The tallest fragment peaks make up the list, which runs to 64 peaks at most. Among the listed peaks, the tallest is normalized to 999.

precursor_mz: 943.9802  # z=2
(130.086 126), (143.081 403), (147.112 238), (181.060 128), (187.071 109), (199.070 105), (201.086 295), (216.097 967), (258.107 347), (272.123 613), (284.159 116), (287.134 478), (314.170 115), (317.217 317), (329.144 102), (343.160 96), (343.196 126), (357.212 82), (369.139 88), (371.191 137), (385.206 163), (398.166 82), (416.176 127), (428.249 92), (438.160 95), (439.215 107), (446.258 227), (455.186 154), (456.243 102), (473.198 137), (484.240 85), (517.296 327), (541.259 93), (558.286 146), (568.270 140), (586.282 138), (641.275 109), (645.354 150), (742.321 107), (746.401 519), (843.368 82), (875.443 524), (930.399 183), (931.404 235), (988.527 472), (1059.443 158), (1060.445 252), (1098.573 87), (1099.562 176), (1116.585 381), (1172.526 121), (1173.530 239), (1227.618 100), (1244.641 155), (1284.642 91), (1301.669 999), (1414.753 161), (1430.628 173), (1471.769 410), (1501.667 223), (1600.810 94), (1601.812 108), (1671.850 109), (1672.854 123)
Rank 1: SQAEGLGQQLETQAEGIK
Chance of being right: 0.99
PTMs: none; Formula: C78H131N23O31; Calculated mass: 1885.9381 Da; Backbone bonds with an ion: 15 of 17; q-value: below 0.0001; Protein match: Apolipoprotein Eb (apoeb, A0A2R2UKZ3); Protein's organism: Sparus aurata
Identified fragments: 147.112 = y1 +K | 317.217 = y3 +GI | 446.258 = y4 +E | 517.296 = y5 +A | 645.354 = y6 +Q | 746.401 = y7 +T | 875.443 = y8 +E | 988.527 = y9 +L | 1116.585 = y10 +Q | 1244.641 = y11 +Q | 1301.669 = y12 +G | 1414.753 = y13 +L | 1471.769 = y14 +G | 1600.810 = y15 +E | 1671.850 = y16 +A | 216.097 = b2 +SQ | 287.134 = b3 +A | 416.176 = b4 +E | 473.198 = b5 +G | 586.282 = b6 +L | 130.086 = y1-NH3 | 428.249 = y4-H2O | 1098.573 = y10-H2O | 1099.562 = y10-NH3 | 1227.618 = y11-NH3 | 1284.642 = y12-NH3 | 199.070 = b2-NH3 | 398.166 = b4-H2O | 455.186 = b5-H2O | 568.270 = b6-H2O | 558.286 = a6 | 187.071 = int(EG) | 201.086 = int(AE) | 258.107 = int(AEG) | 329.144 = int(QAE) | 371.191 = int(QLE) | 1601.812 = y15 isotope | 1672.854 = y16 isotope
Probable co-eluting peptide: AAEIAEQLESTTSDYEK, charge 2, m/z 942.94; its peaks: 143.081 = b2 | 272.123 = b3 | 385.206 = b4 | 439.215 = y3 | 456.243 = b5 | 641.275 = y5 | 742.321 = y6 | 843.368 = y7 | 930.399 = y8 | 1059.443 = y9 | 1172.526 = y10

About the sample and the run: Organism: Sparus aurata. The sample: material: skin mucus; treatment: hypoxia. Enzymatic digestion was performed using trypsin. The measurements were made on Q Exactive.